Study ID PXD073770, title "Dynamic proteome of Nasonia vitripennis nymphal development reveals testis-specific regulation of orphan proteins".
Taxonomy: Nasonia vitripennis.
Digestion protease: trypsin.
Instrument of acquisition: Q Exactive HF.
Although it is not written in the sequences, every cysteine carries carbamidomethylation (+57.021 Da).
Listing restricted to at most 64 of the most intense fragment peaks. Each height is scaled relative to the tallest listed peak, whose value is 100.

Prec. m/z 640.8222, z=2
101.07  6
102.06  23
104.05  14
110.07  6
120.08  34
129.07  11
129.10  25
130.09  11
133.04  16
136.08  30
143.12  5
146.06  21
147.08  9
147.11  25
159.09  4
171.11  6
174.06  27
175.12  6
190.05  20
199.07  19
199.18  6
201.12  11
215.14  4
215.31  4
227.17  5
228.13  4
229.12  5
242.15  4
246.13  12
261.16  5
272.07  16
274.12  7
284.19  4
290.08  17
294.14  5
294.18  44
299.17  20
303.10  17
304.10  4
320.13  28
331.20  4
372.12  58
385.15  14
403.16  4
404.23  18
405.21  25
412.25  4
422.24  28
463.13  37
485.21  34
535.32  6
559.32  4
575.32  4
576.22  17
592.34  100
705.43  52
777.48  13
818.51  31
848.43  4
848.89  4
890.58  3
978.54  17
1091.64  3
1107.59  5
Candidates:
#1 [Acetyl]-MECLIGIQFK [firm]
Elemental formula: C57H93N13O16S2 | Monoisotopic mass: 1279.6305 Da | Precursor error: -0.5 ppm | From protein: Proteasome subunit beta (100116234, A0A7M7GBC3) | Protein positions: 1-10 | Species: Nasonia vitripennis | Neutral mass: 1279.630 Da | Residues whose order the peaks leave open: none
Fragment matches: y_1 at 147.11 | y_2 at 294.18 | y_3 at 422.24 | y_4 at 535.32 | y_5 at 592.34 | y_6 at 705.43 | y_7 at 818.51 | y_8 at 978.54 | y_9 at 1107.59 | b_1 at 174.06 | b_2 at 303.10 | b_3 at 463.13 | b_4 at 576.22 | y_1-18 at 129.10 | y_1-17 at 130.09 | y_3-18 at 404.23 | y_3-17 at 405.21 | y_5-17 at 575.32 | a_1 at 146.06 | IG-28 internal at 143.12 | IG internal at 171.11 | LI-28 internal at 199.18 | LI internal at 227.17 | IQ internal at 242.15 | CL-28 internal at 246.13 | EC-18 internal at 272.07 | CL internal at 274.12 | LIG internal at 284.19 | EC internal at 290.08 | GIQ internal at 299.17 | ECL-18 internal at 385.15 | ECL internal at 403.16 | Imm-Q at 101.07 | Imm-E at 102.06 | Imm-M at 104.05 | Imm-F at 120.08 | Imm-C(cam) at 133.04